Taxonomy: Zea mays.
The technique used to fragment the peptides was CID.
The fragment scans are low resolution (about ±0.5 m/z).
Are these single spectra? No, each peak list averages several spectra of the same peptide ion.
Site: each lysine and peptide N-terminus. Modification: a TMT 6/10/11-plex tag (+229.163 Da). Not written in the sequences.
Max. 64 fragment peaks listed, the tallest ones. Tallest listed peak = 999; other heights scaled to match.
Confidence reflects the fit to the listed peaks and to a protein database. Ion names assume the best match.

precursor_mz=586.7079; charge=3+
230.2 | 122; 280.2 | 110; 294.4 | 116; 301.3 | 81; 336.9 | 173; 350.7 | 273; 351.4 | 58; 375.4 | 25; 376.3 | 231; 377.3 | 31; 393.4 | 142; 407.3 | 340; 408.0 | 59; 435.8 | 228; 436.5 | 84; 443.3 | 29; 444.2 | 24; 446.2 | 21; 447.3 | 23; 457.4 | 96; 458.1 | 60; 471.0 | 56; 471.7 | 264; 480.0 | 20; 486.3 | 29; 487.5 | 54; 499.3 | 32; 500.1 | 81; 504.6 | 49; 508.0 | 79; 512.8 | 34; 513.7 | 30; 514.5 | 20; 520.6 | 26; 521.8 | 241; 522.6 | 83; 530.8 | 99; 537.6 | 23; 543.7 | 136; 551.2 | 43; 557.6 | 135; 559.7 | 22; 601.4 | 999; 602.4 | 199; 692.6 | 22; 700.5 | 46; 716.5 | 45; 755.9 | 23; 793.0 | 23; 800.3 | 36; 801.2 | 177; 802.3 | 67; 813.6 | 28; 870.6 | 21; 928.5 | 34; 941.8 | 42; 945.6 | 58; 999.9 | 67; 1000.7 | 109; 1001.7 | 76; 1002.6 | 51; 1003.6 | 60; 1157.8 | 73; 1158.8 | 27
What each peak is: {"294.4": "b1++", "301.3": "y3++", "350.7": "b2++", "376.3": "y1", "377.3": "y1 13C", "407.3": "b3++", "435.8": "b4++ or y6-H2O++", "471.7": "b5++", "486.3": "y2-H2O", "521.8": "b6++", "601.4": "y3", "602.4": "y3 13C", "700.5": "b2", "716.5": "y4", "813.6": "b3", "870.6": "b4", "941.8": "b5", "945.6": "y7", "1157.8": "b7", "1158.8": "b7 13C"}
Call: KLIGATDPQK
Posterior probability: 99%
Calculated mass: 1757.1020 Da
Cleavages seen: 8 of 9